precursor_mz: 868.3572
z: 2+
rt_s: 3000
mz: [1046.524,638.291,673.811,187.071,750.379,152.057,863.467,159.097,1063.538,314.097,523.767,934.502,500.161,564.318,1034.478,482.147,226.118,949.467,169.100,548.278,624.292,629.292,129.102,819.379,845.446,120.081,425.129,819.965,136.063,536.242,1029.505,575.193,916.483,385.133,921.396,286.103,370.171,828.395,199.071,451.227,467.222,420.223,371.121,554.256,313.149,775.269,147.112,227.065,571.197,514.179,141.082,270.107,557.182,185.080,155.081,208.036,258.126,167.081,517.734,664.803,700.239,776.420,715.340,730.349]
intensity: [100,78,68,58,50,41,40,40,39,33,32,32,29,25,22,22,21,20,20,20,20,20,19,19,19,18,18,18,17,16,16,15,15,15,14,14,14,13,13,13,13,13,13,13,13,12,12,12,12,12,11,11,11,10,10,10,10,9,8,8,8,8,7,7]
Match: SPQGPSPVLAEDS[Phospho]EGEG
Match probability: 99%
Other contenders: none in contention
Mass error: +0.7 ppm
Backbone bonds with an ion: 8 of 16
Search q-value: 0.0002
Species: Homo sapiens
Neutral mass: 1734.700 Da
Order taken from the database: S1-Q3, P7-V8, D12-G17
Marked peaks:
313.149: b(3)
370.171: b(4)
467.222: b(5)
554.256: b(6)
750.379: b(8)
863.467: b(9)
934.502: b(10)
1063.538: b(11)
187.071: y(2)-H2O
575.193: y(6)-H3PO4
775.269: y(8)-H3PO4
167.081: b(2)-H2O
536.242: b(6)-H2O
845.446: b(9)-H2O
916.483: b(10)-H2O
1046.524: b(11)-NH3
819.379: prec-H3PO4^2+

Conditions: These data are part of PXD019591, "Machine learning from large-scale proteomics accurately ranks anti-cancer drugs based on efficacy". Biological source: Homo sapiens. Sample conditions: material: cancer cell line. Protease used: trypsin. Instrument = Q Exactive Plus.